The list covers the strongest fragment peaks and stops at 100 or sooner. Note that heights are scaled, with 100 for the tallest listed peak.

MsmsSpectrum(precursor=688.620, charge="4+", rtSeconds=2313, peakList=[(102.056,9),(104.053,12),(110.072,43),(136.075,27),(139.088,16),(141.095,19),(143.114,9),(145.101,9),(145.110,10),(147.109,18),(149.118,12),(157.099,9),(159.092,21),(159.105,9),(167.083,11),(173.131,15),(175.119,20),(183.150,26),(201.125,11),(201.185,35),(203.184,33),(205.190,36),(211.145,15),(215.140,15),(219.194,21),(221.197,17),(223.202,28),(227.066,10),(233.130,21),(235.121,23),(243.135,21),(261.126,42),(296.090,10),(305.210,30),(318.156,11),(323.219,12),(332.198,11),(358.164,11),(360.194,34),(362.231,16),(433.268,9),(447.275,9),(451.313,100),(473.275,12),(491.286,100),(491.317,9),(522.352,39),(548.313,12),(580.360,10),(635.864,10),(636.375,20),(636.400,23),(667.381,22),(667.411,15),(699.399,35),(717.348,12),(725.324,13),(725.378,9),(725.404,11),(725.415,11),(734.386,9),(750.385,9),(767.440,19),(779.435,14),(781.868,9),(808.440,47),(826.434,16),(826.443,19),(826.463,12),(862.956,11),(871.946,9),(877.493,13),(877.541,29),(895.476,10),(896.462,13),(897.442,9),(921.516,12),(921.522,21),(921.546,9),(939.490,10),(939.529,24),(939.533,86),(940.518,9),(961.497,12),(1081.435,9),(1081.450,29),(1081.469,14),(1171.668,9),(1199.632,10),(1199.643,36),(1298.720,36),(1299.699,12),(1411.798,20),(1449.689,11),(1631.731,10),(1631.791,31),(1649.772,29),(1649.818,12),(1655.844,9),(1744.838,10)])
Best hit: [iTRAQ8plex]-WPHTIPYVLEDSLEMNAK[iTRAQ8plex]
P(correct): 0.99
Mods: an iTRAQ 8-plex tag on the N-terminus and an iTRAQ 8-plex tag on K18
Backbone bonds with an ion: 14 of 17
From protein: Meprin A subunit (MEP1B, A0ABI7XUW3)
Location: 73-90
Organism: Felis catus
Observed mass: 2750.451 Da
Residues the ladder does not order: P2-H3, P6-Y7, E10-D11
Labelled peaks: 451.313 [y1]; 491.286 [b1]; 939.533 [b5]; 808.440 [b4-H2O]; 110.072 [imm. H]; 522.352 [y2]; 1298.720 [b8]; 1199.643 [b7]; 305.210 [cleaved tag]; 136.075 [imm. Y]; 636.400 [y3]; 921.522 [b5-H2O]; 159.092 [imm. W]; 1411.798 [b9]; 826.443 [b4]; 767.440 [y4]; 896.462 [y5]; 473.275 [IPYV internal]; 104.053 [imm. M]; 725.404 [b3]; 862.956 [b12-H2O++]; 871.946 [b12++]; 1655.844 [b11]

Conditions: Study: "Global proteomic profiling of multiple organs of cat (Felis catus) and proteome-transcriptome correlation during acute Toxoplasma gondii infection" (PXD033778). Sample source (organism): Felis catus. Cats were orally infected with Toxoplasma gondii PRU cysts or given PBS, and six organs were harvested on day 7 post-infection. iTRAQ 8-plex proteomics compared infected and control cats in each organ. Sample conditions: time: 7 days post-infection. Proteolysis was carried out with trypsin. The experiment used TripleTOF 5600 as its mass spectrometer.